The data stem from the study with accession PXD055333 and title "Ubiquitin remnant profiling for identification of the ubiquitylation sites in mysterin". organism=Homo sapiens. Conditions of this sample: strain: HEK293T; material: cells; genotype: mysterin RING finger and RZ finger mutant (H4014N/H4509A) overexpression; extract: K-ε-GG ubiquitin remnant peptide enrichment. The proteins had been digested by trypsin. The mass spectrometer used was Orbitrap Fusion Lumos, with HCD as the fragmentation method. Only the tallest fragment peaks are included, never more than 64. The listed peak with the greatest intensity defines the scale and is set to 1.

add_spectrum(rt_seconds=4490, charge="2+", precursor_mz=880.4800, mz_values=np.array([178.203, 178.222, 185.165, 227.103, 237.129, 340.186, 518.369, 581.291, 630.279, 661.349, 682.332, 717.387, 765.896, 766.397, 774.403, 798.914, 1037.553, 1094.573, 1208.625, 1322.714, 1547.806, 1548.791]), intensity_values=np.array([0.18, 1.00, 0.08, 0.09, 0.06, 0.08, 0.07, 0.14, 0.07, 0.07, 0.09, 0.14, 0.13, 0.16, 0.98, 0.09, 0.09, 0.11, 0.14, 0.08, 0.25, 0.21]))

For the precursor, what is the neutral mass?
1758.945 Da = 2 × (m/z − 1.00728).

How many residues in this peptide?
The peptide is 15 residues long.

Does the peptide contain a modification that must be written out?
Affirmative: a diglycine remnant of ubiquitin on K8.

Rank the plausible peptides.
1) VIPELNGK(+114.04)LTGMAFR 99%

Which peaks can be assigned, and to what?
185.165 -> a2 | 227.103 -> int(PE) | 340.186 -> int(IPE) | 581.291 -> y5 | 661.349 -> y11²⁺ | 682.332 -> y6 | 765.896 -> y13-NH3²⁺ | 766.397 -> y13-NH3²⁺ isotope | 774.403 -> y13²⁺ | 1037.553 -> y8 | 1094.573 -> y9 | 1208.625 -> y10 | 1547.806 -> y13